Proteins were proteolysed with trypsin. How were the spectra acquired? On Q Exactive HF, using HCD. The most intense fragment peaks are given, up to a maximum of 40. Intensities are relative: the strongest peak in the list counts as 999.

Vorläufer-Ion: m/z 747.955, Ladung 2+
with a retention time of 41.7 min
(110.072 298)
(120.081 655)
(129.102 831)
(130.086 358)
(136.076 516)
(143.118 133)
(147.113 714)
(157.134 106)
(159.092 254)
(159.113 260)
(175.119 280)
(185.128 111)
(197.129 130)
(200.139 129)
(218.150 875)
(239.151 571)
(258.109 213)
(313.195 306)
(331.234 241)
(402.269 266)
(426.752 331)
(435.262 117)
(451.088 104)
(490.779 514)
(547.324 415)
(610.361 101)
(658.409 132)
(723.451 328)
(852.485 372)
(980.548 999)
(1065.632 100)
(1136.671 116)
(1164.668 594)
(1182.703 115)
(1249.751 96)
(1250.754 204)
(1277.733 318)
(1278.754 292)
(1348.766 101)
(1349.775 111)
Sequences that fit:
1. [Carbamidomethyl]-VRPSILEQIAIAK (0.45)
2. none of these (0.55)
Labelled peaks: y1 = 147.113, y2 = 218.150, y3 = 331.234, y4 = 402.269, y11 = 1182.703, b2 = 313.195, b5 = 610.361, b6 = 723.451, b7 = 852.485, b7(2+) = 426.752, b8 = 980.548, b8(2+) = 490.779, b9(2+) = 547.324, b10 = 1164.668, b11 = 1277.733, y1-NH3 = 130.086, y2-H2O = 200.139, a1 = 129.102, a10 = 1136.671, a11 = 1249.751, int. IA-CO = 157.134, int. IA = 185.128, int. EQ = 258.109